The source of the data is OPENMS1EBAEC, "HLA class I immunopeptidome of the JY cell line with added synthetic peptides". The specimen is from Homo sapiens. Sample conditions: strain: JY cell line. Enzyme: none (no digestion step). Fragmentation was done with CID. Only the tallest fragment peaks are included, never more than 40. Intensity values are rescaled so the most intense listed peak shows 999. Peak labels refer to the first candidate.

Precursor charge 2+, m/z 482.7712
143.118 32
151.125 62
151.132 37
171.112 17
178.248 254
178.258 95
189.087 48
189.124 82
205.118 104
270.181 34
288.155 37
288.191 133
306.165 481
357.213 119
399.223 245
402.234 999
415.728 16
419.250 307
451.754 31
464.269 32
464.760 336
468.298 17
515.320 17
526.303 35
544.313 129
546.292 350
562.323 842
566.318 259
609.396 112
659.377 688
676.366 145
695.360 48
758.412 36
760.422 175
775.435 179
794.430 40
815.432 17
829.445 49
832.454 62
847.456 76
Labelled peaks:
y2 +SV	205.118
y3 +T	306.165
y4 +L	419.250
y5 +F	566.318
y6 +E	695.360
y7 +V	794.430
b2 +AV	171.112
b3 +V	270.181
b4 +E	399.223
b5 +F	546.292
b6 +L	659.377
b7 +T	760.422
b8 +S	847.456
y3-H2O	288.155
b8-H2O	829.445
a2	143.118
TS internal	189.087
Sequence: AVVEFLTSV
Match confidence: firm, 99%
Other candidates: none close
Chemical formula: C45H73N9O14; Mass error: +0.2 ppm; Intensity explained: 44%; Bonds covered: 7 of 8; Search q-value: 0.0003; Source protein: Ribonuclease 3 (DROSHA, Q9NRR4); Taxon: Homo sapiens; Precursor neutral mass: 963.528 Da; Order not shown by the fragments: A1-V2
Likely co-fragmented peptide: FLLSSQVGL (2+, m/z 482.28): y2 189.124, y3 288.191, b6 676.366, b7 775.435, b8 832.454